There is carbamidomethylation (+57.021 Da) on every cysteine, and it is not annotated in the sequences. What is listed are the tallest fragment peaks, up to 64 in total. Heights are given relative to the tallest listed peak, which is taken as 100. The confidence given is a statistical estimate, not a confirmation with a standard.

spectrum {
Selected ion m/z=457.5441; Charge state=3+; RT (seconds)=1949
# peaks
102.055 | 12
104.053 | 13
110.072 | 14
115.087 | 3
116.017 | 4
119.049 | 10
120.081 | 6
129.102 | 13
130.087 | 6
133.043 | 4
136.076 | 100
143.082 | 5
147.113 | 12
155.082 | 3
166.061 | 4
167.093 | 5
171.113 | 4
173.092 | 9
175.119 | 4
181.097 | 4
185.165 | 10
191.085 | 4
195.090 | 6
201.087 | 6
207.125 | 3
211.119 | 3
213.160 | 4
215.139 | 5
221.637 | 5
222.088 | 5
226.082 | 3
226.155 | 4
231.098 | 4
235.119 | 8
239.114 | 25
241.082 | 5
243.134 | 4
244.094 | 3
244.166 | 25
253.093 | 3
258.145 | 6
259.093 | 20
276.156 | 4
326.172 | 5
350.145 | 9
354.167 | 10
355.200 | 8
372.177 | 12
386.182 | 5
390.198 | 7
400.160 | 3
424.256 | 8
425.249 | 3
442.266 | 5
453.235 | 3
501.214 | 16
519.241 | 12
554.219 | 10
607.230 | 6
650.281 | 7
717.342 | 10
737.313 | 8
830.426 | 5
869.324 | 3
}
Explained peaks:
a1	102.055
immonium M	104.053
y1-H2O	129.102
y1-NH3	130.087
immonium Y	136.076
y1	147.113
int IV-CO	185.165
int IV	213.160
int EI-CO	215.139
int EN-H2O	226.082
a2	231.098
b2-H2O	241.082
int EI	243.134
int EN	244.094
y2-H2O	258.145
b2	259.093
y2	276.156
b3-H2O	354.167
b3	372.177
y3	390.198
b4-H2O	453.235
y4	519.241
y5	650.281
y6	737.313
Likeliest peptide: EEIVYSMENEK
Match probability: 99%
Close rivals: none
Modifications: none
Molecular formula: C58H91N13O23S
Precursor error: +2.4 ppm
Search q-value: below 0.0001
Order taken from the database: V4-Y5

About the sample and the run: Peptides were generated by digestion with trypsin. Fragmentation was carried out by HCD.